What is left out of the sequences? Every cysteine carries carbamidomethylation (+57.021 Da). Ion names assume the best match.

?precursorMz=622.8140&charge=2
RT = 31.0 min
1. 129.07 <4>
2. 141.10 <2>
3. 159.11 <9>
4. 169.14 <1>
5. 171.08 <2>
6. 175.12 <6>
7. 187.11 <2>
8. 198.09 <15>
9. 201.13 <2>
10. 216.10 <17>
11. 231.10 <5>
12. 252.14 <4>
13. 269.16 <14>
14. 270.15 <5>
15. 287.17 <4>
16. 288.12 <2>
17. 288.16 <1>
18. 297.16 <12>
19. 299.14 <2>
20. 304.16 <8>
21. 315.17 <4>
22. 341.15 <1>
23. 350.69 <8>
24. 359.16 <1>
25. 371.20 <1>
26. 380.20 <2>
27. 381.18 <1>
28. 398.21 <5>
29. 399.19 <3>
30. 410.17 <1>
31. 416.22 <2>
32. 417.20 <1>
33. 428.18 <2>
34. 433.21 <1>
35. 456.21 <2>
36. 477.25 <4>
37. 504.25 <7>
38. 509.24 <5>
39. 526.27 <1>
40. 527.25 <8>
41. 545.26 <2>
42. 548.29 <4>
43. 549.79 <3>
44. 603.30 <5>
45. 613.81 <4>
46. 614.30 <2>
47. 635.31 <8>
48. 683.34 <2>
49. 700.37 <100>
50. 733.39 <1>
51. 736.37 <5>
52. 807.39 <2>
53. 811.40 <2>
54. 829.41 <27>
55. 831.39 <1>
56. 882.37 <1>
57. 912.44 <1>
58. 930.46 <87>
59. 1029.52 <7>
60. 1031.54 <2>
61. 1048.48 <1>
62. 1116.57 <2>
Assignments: 700.37 y6; 930.46 y8; 829.41 y7; 216.10 b3; 198.09 b3-H2O; 297.16 b4-H2O; 159.11 internal SV-CO; 350.69 y6(2+); 527.25 b6-H2O; 304.16 y2; 1029.52 y9; 504.25 y4; 175.12 y1; 231.10 internal TE; 270.15 internal SVT-H2O; 398.21 b5-H2O; 129.07 b2; 287.17 a4; 613.81 p-H2O(2+); 315.17 b4; 549.79 y10-H2O(2+); 187.11 internal SV; 683.34 y6-NH3; 545.26 b6; 201.13 internal VT; 614.30 p-NH3(2+); 1116.57 y10; 811.40 y7-H2O; 416.22 b5; 912.44 y8-H2O; 433.21 y3; 417.20 internal SVTE; 288.16 internal SVT
ID: GASVTEPVAEER, confident
Mods: none | Precursor error: +7.2 ppm | Bond coverage: 9 of 11 | Taxon: Homo sapiens | Precursor neutral mass: 1243.613 Da | Order not shown by the fragments: G1-A2, P7-V8

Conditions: Source organism: Homo sapiens. Precursor fragmentation: HCD.